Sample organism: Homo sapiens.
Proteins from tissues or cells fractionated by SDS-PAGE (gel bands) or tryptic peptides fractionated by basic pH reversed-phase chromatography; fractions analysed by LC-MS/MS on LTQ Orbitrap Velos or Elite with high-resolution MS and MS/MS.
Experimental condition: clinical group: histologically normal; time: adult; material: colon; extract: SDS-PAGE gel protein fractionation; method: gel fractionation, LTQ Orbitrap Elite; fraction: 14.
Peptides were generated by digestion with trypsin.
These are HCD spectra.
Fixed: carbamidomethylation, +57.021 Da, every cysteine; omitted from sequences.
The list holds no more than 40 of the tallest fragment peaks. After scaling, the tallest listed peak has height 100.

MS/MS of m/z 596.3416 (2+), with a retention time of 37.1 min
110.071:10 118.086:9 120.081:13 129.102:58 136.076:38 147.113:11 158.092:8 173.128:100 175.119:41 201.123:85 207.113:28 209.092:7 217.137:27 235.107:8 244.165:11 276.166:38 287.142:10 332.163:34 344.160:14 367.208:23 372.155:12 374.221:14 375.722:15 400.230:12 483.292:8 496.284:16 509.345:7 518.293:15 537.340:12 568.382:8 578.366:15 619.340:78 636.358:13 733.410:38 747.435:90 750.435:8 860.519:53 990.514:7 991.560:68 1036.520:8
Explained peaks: 175.119 is y1+ +R; 276.166 is y2+ +T; 518.293 is y4+ +IE; 619.340 is y5+ +T; 747.435 is y6+ +K; 374.221 is y6++; 860.519 is y7+ +I; 991.560 is y8+ +M; 496.284 is y8++; 201.123 is b2+ +TV; 332.163 is b3+ +M; 158.092 is y1-NH3+; 173.128 is a2+
Putative IDs:
  TVMIKTIETR, high
Modifications: none
Elemental formula: C51H94N14O16S
Calculated monoisotopic mass: 1190.6693 Da
Precursor error: -0.5 ppm
Intensity explained: 60%
Bonds covered: 7 of 9
Protein match: Desmin (DES, P17661)
Protein positions: 445-454